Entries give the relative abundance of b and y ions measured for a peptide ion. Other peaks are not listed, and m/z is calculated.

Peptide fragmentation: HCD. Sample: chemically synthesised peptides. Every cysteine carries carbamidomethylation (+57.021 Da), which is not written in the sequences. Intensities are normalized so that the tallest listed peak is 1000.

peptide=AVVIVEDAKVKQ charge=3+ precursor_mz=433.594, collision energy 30
  147.076 / 360 "y1+"
  171.113 / 940 "b2+"
  270.181 / 170 "b3+"
  275.171 / 210 "y2+"
  287.190 / 100 "y5++"
  344.703 / 80 "y6++"
  374.240 / 150 "y3+"
  409.224 / 220 "y7++"
  458.759 / 1000 "y8++"
  502.335 / 110 "y4+"
  515.301 / 520 "y9++"
  564.835 / 250 "y10++"
  573.372 / 260 "y5+"
  688.399 / 470 "y6+"
  726.403 / 30 "b7+"
  817.441 / 930 "y7+"
  916.510 / 930 "y8+"
  1029.594 / 50 "y9+"

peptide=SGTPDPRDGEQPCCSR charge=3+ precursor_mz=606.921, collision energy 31
  145.061 / 20 "b2+"
  246.108 / 60 "b3+"
  340.136 / 100 "y5++"
  422.182 / 20 "y3+"
  555.241 / 20 "b6+"
  582.212 / 30 "y4+"
  679.265 / 220 "y5+"
  681.288 / 1000 "y11++"
  738.801 / 10 "y12++"
  787.328 / 170 "y13++"
  837.852 / 10 "y14++"
  993.388 / 10 "y8+"

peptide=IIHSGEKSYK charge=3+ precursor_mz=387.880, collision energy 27
  147.113 / 190 "y1+"
  199.108 / 10 "y3++"
  227.175 / 70 "b2+"
  310.176 / 50 "y2+"
  364.234 / 30 "b3+"
  397.208 / 90 "y3+"
  399.703 / 100 "y7++"
  451.266 / 10 "b4+"
  468.233 / 1000 "y8++"
  524.775 / 390 "y9++"
  654.346 / 20 "y5+"
  711.367 / 80 "y6+"
  798.399 / 370 "y7+"

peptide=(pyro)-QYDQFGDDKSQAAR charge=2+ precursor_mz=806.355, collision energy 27
  175.119 / 200 "y1+"
  246.156 / 140 "y2+"
  275.103 / 100 "b2+"
  317.193 / 140 "y3+"
  388.206 / 70 "y7++"
  390.130 / 360 "b3+"
  445.252 / 120 "y4+"
  474.231 / 120 "y9++"
  518.188 / 530 "b4+"
  532.284 / 340 "y5+"
  547.765 / 350 "y10++"
  611.794 / 450 "y11++"
  660.379 / 280 "y6+"
  665.257 / 220 "b5+"
  669.308 / 160 "y12++"
  722.278 / 130 "b6+"
  775.406 / 480 "y7+"
  890.433 / 220 "y8+"
  947.454 / 1000 "y9+"
  1094.522 / 360 "y10+"
  1295.517 / 50 "b11+"

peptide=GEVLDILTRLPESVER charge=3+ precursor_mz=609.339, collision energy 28
  175.119 / 20 "y1+"
  187.071 / 330 "b2+"
  286.140 / 370 "b3+"
  358.682 / 90 "y6++"
  399.224 / 60 "b4+"
  493.275 / 70 "y8++"
  499.287 / 90 "b9++"
  514.251 / 50 "b5+"
  543.799 / 230 "y9++"
  600.341 / 410 "y10++"
  619.305 / 20 "y5+"
  627.335 / 50 "b6+"
  656.883 / 320 "y11++"
  714.396 / 1000 "y12++"
  716.357 / 300 "y6+"
  740.419 / 20 "b7+"
  761.927 / 10 "b14++"
  770.938 / 890 "y13++"
  820.473 / 390 "y14++"
  829.441 / 30 "y7+"
  997.568 / 30 "b9+"
  1110.652 / 20 "b10+"

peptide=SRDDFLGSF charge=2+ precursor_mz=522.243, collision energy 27
  166.086 / 1000 "y1+"
  244.140 / 20 "b2+"
  253.118 / 480 "y2+"
  310.140 / 140 "y3+"
  367.677 / 20 "b6++"
  396.188 / 30 "b7++"
  423.224 / 30 "y4+"
  439.704 / 40 "b8++"
  474.194 / 120 "b4+"
  621.263 / 360 "b5+"
  734.347 / 990 "b6+"
  791.368 / 840 "b7+"
  878.400 / 730 "b8+"

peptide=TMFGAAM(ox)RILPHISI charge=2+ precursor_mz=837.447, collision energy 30
  110.071 / 40 "Imm-H"
  219.134 / 40 "y2+"
  233.095 / 60 "b2+"
  332.218 / 50 "y3+"
  469.277 / 70 "y4+"
  498.244 / 80 "b9++"
  554.786 / 110 "b10++"
  566.330 / 500 "y5+"
  603.312 / 190 "b11++"
  671.842 / 1000 "b12++"
  679.414 / 40 "y6+"
  728.384 / 340 "b13++"
  771.900 / 160 "b14++"
  882.396 / 40 "b8+"
  995.480 / 70 "b9+"
  1108.564 / 680 "b10+"
  1342.676 / 130 "b12+"

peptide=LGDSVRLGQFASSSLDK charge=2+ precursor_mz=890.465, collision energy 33
  147.113 / 700 "y1+"
  171.113 / 60 "b2+"
  262.140 / 1000 "y2+"
  286.140 / 110 "b3+"
  373.172 / 70 "b4+"
  375.224 / 400 "y3+"
  462.256 / 270 "y4+"
  463.756 / 130 "b9++"
  537.291 / 170 "b10++"
  549.288 / 220 "y5+"
  572.809 / 160 "b11++"
  616.325 / 80 "b12++"
  628.341 / 230 "b6+"
  636.320 / 350 "y6+"
  707.357 / 190 "y7+"
  741.425 / 120 "b7+"
  747.899 / 560 "y14++"
  798.447 / 90 "b8+"
  805.413 / 110 "y15++"
  833.923 / 140 "y16++"
  854.425 / 130 "y8+"
  926.505 / 480 "b9+"
  1039.505 / 170 "y10+"
  1073.574 / 290 "b10+"
  1144.611 / 460 "b11+"
  1152.589 / 110 "y11+"
  1231.643 / 330 "b12+"
  1318.675 / 220 "b13+"
  1405.707 / 420 "b14+"
  1407.759 / 60 "y13+"
  1518.791 / 270 "b15+"
  1633.818 / 560 "b16+"

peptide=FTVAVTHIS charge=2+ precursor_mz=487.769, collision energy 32
  106.050 / 100 "y1+"
  110.071 / 190 "Imm-H"
  249.123 / 630 "b2+"
  356.193 / 450 "y3+"
  457.241 / 380 "y4+"
  556.309 / 260 "y5+"
  627.346 / 1000 "y6+"
  726.414 / 480 "y7+"
  827.462 / 190 "y8+"

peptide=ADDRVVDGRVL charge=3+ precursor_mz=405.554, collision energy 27
  132.102 / 20 "y1+"
  187.071 / 60 "b2+"
  229.603 / 20 "b4++"
  279.138 / 20 "b5++"
  444.293 / 240 "y4+"
  457.283 / 100 "y8++"
  458.199 / 90 "b4+"
  492.746 / 20 "b9++"
  514.796 / 630 "y9++"
  542.281 / 10 "b10++"
  557.268 / 250 "b5+"
  559.320 / 540 "y5+"
  572.309 / 1000 "y10++"
  656.336 / 10 "b6+"
  658.388 / 70 "y6+"
  757.457 / 20 "y7+"

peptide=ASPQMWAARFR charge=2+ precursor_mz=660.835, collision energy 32
  159.076 / 40 "b2+"
  175.119 / 180 "y1+"
  322.187 / 60 "y2+"
  384.188 / 50 "b4+"
  403.725 / 30 "y6++"
  469.245 / 30 "y7++"
  478.288 / 10 "y3+"
  515.228 / 40 "b5+"
  533.274 / 30 "y8++"
  549.326 / 40 "y4+"
  573.779 / 240 "b10++"
  581.801 / 1000 "y9++"
  620.363 / 110 "y5+"
  625.317 / 190 "y10++"
  772.345 / 10 "b7+"
  806.442 / 100 "y6+"
  937.482 / 70 "y7+"
  999.483 / 40 "b9+"
  1065.541 / 20 "y8+"
  1146.551 / 60 "b10+"
  1162.594 / 20 "y9+"

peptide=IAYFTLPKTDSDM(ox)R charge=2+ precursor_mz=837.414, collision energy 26
  175.119 / 50 "y1+"
  185.128 / 50 "b2+"
  322.154 / 370 "y2+"
  348.192 / 140 "b3+"
  483.221 / 80 "y8++"
  495.260 / 30 "b4+"
  524.213 / 110 "y4+"
  539.763 / 20 "y9++"
  590.287 / 70 "y10++"
  596.308 / 150 "b5+"
  639.240 / 20 "y5+"
  663.822 / 160 "y11++"
  709.392 / 150 "b6+"
  740.288 / 50 "y6+"
  745.353 / 240 "y12++"
  780.872 / 110 "y13++"
  965.436 / 1000 "y8+"
  1078.520 / 150 "y9+"
  1150.614 / 70 "b10+"
  1179.567 / 130 "y10+"
  1326.636 / 50 "y11+"
  1352.673 / 230 "b12+"

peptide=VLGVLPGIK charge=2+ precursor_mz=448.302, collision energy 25
  213.160 / 240 "b2+"
  270.181 / 50 "b3+"
  369.250 / 10 "b4+"
  398.768 / 60 "y8++"
  414.271 / 150 "y4+"
  527.355 / 90 "y5+"
  626.424 / 30 "y6+"
  683.445 / 1000 "y7+"
  796.529 / 140 "y8+"